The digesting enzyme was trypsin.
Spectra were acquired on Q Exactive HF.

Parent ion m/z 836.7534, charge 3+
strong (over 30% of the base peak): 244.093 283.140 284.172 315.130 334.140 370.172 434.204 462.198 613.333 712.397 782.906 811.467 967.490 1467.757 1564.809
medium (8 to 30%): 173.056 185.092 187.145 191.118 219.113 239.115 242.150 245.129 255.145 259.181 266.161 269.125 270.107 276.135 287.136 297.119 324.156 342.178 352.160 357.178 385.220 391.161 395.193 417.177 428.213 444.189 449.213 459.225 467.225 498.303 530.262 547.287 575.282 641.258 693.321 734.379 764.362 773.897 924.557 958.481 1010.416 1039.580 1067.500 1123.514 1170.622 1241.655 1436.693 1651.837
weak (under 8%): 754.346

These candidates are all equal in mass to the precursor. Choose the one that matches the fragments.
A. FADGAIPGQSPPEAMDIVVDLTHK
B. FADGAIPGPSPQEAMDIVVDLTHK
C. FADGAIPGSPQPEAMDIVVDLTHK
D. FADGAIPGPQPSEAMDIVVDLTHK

A

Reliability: 0.99
What each peak is: 173.056 [internal-DG] | 185.092 [internal-SP] | 191.118 [a(2)] | 219.113 [b(2)] | 239.115 [internal-TH] | 242.150 [internal-GAI] | 244.093 [internal-ADG] | 266.161 [y(2)-H2O] | 283.140 [internal-PGQ] | 284.172 [y(2)] | 315.130 [internal-ADGA] | 324.156 [internal-PPE] | 334.140 [b(3)] | 357.178 [internal-DGAI] | 370.172 [internal-PGQS] | 385.220 [y(3)] | 391.161 [b(4)] | 395.193 [internal-PPEA] | 434.204 [a(5)] | 444.189 [b(5)-H2O] | 459.225 [internal-MDIV] | 462.198 [b(5)] | 467.225 [internal-DLTH] | 498.303 [y(4)] | 547.287 [a(6)] | 575.282 [b(6)] | 613.333 [y(5)] | 641.258 [internal-PPEAMD] | 712.397 [y(6)] | 734.379 [y(13)++] | 773.897 [y(14)-H2O++] | 782.906 [y(14)++] | 811.467 [y(7)] | 924.557 [y(8)] | 958.481 [y(18)-H2O++] | 967.490 [y(18)++] | 1039.580 [y(9)] | 1170.622 [y(10)] | 1241.655 [y(11)] | 1467.757 [y(13)] | 1564.809 [y(14)] | 1651.837 [y(15)]